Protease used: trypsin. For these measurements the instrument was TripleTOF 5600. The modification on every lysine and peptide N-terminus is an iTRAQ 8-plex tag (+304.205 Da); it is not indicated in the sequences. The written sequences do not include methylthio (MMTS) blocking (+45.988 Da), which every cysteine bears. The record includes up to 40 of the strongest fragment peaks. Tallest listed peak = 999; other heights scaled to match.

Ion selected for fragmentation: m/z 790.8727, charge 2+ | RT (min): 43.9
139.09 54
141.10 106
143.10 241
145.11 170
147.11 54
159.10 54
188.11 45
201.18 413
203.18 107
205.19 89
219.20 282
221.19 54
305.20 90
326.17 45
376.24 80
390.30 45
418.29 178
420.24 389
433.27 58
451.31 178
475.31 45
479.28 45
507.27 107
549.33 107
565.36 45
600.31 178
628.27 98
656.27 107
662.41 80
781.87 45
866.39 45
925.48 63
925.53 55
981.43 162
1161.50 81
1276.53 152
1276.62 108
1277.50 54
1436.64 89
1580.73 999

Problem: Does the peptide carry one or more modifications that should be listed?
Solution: None to report.

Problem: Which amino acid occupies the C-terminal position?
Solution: Lysine [K].

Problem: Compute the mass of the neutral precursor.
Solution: Neutral mass = 2 × (m/z − 1.00728) = 1579.731 Da.

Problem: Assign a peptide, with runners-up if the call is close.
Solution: DSCPLDCK - 99%

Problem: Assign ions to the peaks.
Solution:
- 326.17: int. PLD
- 420.24: b1
- 451.31: y1
- 479.28: a2
- 507.27: b2
- 600.31: y2
- 628.27: a3
- 656.27: b3
- 866.39: b5
- 925.48: y5
- 981.43: b6
- 1161.50: y7
- 1580.73: parent

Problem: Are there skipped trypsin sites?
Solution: Missed cleavages: none.

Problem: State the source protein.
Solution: Serine/arginine-rich splicing factor 3 (SRSF3, P84103), residues 4 to 11.

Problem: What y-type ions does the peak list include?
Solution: y1, y2, y5 and y7.

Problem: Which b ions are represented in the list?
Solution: b1, b2, b3, b5 and b6.